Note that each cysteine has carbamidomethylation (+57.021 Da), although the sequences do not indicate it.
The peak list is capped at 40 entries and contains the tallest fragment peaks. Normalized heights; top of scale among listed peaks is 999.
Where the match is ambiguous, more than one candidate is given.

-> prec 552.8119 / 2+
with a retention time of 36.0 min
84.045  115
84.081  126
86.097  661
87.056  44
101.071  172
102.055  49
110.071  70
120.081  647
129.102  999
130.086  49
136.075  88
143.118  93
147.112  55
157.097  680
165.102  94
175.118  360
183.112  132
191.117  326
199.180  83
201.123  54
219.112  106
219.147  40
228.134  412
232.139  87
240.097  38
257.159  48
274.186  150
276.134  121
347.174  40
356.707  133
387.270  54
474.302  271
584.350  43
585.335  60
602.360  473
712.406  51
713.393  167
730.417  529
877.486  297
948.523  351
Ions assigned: 129.10 a2; 157.10 b2; 86.10 imm(L/I); 120.08 imm(F); 730.42 y6; 602.36 y5; 228.13 b3; 175.12 y1; 948.52 y8; 191.12 internal AF-CO; 877.49 y7; 474.30 y4; 101.07 imm(Q); 713.39 y6-NH3; 274.19 y2; 356.71 y6-H2O²⁺; 183.11 internal SI-H2O; 276.13 internal FQ; 84.05 imm(Q-NH3); 219.11 internal AF; 585.34 y5-NH3; 201.12 internal SI; 387.27 y3; 712.41 y6-H2O; 257.16 y2-NH3; 584.35 y5-H2O
Rank 1: GVAFQQSIVR - very high, 99%
Chemical formula: C49H81N15O14
Monoisotopic mass: 1103.6087 Da
Backbone bonds with an ion: 8 of 9
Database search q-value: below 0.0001
Protein: Pentapeptide repeat-containing protein (PTTT1_LOCUS51470, A0A8J9XCS5)

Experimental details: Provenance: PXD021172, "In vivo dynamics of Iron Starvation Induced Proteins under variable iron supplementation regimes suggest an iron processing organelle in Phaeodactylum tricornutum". Sample: Phaeodactylum tricornutum. Recorded for this sample: material: cells. Enzymatic digestion was performed using trypsin. Tandem mass spectra were obtained on Q Exactive Plus.